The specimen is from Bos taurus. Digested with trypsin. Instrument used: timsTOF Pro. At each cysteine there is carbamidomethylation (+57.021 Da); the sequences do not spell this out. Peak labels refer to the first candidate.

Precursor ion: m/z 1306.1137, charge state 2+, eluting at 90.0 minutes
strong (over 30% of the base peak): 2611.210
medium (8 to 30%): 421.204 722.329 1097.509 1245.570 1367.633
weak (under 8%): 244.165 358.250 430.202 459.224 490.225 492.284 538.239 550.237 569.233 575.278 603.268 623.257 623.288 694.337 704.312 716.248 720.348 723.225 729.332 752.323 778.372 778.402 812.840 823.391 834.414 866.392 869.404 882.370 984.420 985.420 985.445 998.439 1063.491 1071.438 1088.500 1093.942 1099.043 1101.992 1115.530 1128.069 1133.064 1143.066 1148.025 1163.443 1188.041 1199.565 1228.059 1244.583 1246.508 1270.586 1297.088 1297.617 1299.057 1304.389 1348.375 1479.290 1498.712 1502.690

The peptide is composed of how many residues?
A total of 23 residues.

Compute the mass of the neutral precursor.
Evaluating 2 × (m/z − 1.00728) gives 2610.213 Da.

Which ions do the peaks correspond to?
  244.165 y_2
  421.204 b_4
  490.225 b_5-H2O
  603.268 y_5-H2O
  623.257 b_6
  694.337 a_7
  704.312 b_7-H2O
  720.348 y_6
  722.329 b_7
  869.404 b_8
  984.420 b_9
  985.420 b_9+i
  1097.509 b_10
  1228.059 y_21^2
  1244.583 b_11
  1270.586 y_11
  1297.088 p-H2O^2
  1297.617 p-NH3^2
  1367.633 y_12
  2611.210 p

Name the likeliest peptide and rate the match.
GVYTSDVFDLFPGTYQTVEM(ox)TPK
Estimated confidence: very strong
Alternatives: none close

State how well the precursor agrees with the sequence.
The deviation from the calculated m/z of 1306.1173 is -2.7 ppm.

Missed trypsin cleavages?
No, none.